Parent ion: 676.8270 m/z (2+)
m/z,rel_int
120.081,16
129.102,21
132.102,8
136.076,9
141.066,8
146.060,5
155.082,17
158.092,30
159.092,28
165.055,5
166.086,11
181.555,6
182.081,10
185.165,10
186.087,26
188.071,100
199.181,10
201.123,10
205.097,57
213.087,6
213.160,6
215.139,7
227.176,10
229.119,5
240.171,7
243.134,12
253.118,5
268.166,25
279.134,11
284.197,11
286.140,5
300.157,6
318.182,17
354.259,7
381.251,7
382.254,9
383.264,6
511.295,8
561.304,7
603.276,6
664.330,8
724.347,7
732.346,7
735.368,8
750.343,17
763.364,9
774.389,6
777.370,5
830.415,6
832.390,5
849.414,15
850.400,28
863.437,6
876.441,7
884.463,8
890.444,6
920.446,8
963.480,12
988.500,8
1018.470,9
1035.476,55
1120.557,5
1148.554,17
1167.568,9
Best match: NASSDKFVADLW
Estimated confidence: 99%
Monoisotopic mass: 1351.6408 Da
Precursor error: -1.0 ppm
Matched intensity: 38%
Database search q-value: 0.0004
Protein's organism: Homo sapiens
Measured neutral mass: 1351.639 Da
Order not shown by the fragments: N1-A2, S3-K6
Interpreted peaks: 205.097 [y1] | 1035.476 [b10] | 158.092 [a2] | 159.092 [immonium W] | 186.087 [b2] | 750.343 [b7] | 318.182 [y2] | 1148.554 [b11] | 120.081 [immonium F] | 849.414 [b8] | 1167.568 [y10] | 920.446 [b9] | 603.276 [b6] | 300.157 [int(ADL)] | 832.390 [b8-NH3] | 286.140 [int(VAD)]

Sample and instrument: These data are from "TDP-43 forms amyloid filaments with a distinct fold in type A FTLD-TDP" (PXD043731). The sample was prepared from Homo sapiens. Protease for the digest: chymotrypsin. Instrument and fragmentation method: Orbitrap Eclipse, HCD.